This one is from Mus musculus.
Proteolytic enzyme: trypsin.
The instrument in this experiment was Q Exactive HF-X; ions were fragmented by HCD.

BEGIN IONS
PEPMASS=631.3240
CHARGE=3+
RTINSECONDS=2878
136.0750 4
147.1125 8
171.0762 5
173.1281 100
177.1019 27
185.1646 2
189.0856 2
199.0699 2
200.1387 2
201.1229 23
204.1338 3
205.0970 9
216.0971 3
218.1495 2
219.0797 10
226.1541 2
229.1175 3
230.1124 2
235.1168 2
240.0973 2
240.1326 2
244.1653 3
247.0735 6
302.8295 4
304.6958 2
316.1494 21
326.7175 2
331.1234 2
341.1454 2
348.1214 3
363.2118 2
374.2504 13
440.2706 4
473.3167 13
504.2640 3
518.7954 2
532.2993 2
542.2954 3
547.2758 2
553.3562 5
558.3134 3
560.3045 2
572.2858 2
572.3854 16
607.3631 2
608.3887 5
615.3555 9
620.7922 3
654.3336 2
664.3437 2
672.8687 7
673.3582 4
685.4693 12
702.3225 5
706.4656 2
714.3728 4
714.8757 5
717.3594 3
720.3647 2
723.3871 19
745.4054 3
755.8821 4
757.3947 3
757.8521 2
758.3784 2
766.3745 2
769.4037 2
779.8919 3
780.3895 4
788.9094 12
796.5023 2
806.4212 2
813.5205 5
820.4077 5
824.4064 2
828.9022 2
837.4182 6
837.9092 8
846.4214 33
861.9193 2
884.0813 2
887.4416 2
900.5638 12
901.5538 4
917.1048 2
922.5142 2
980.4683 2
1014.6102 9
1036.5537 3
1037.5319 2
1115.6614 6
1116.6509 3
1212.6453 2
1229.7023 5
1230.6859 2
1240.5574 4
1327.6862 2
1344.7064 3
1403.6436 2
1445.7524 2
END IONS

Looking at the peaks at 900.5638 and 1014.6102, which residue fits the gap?
A residue mass of 114.0429, that of asparagine (N), matches the observed gap of 114.0464.

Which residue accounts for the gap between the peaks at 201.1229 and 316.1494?
With a residue mass of 115.0269, aspartate (D) matches the gap of 115.0265.

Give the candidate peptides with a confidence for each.
SLDMTDNTNSQLVVRAK, probability 0.99

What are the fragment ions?
147.1125 is y1; 218.1495 is y2; 374.2504 is y3; 473.3167 is y4; 572.3854 is y5; 685.4693 is y6; 813.5205 is y7; 900.5638 is y8; 1014.6102 is y9; 1115.6614 is y10; 1229.7023 is y11; 615.3555 is y11++; 1344.7064 is y12; 672.8687 is y12++; 1445.7524 is y13; 723.3871 is y13++; 788.9094 is y14++; 846.4214 is y15++; 201.1229 is b2; 316.1494 is b3; 837.9092 is b15++; 200.1387 is y2-H2O; 796.5023 is y7-NH3; 1327.6862 is y12-NH3; 664.3437 is y12-NH3++; 714.3728 is y13-H2O++; 714.8757 is y13-NH3++; 779.8919 is y14-H2O++; 780.3895 is y14-NH3++; 837.4182 is y15-H2O++; 828.9022 is b15-H2O++; 173.1281 is a2; 216.0971 is int NT; 219.0797 is int DM-CO; 229.1175 is int LD; 247.0735 is int DM; 331.1234 is int TDN; 348.1214 is int DMT

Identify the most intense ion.
It is a2 at m/z 173.1281: the first 2 residues (SL), charge 1+, minus CO.

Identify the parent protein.
Rho guanine nucleotide exchange factor 7 (Arhgef7, Q9ES28), residues 155 to 171.

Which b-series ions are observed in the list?
b2, b3 and b15.

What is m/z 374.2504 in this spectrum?
The ion at m/z 374.2504 is y3, corresponding to the last 3 residues (RAK), charge 1+.